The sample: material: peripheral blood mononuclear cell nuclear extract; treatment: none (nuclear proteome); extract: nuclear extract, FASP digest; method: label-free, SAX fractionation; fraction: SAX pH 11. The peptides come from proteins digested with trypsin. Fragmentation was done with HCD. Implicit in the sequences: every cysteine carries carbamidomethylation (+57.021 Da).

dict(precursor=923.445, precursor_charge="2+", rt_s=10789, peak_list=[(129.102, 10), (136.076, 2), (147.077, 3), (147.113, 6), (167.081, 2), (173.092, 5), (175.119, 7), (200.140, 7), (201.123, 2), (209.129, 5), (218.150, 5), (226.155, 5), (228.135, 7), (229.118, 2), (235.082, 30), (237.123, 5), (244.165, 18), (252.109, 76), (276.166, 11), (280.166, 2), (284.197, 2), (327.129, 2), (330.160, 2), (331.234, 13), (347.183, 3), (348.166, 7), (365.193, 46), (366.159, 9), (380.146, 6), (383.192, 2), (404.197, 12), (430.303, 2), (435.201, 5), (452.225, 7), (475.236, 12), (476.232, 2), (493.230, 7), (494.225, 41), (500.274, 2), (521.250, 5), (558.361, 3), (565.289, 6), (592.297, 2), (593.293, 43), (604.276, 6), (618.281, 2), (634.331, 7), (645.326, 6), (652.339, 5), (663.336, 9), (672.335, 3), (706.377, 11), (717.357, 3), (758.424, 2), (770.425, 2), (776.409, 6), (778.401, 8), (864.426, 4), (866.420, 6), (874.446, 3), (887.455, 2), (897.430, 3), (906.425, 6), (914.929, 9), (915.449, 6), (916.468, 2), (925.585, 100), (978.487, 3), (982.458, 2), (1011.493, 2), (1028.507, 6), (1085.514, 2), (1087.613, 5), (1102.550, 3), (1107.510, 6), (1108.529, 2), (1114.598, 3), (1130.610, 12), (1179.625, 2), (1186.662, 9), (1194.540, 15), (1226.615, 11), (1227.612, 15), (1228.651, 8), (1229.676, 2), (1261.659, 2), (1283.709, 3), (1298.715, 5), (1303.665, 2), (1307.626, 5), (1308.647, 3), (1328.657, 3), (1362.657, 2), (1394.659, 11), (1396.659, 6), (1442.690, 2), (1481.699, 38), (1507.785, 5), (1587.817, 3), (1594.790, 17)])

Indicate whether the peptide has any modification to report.
No.

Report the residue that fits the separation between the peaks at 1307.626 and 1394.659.
Observed 87.033, residue mass 87.032, matched to serine (S).

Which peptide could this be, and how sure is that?
NHISSLSENFLEACPK [almost certain, 99%]

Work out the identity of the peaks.
129.102 y1-18, 147.113 y1, 201.123 internal-IS, 226.155 y2-18, 235.082 b2-17, 244.165 y2, 252.109 b2, 347.183 b3-18, 348.166 b3-17, 365.193 b3, 404.197 y3, 435.201 b4-17, 452.225 b4, 475.236 y4, 521.250 b5-18, 604.276 y5, 634.331 b6-18, 652.339 b6, 717.357 y6, 864.426 y7, 866.420 y15^2, 914.929 p-17^2, 982.458 b9, 1107.510 y9, 1194.540 y10, 1307.626 y11, 1394.659 y12, 1442.690 b13, 1481.699 y13, 1594.790 y14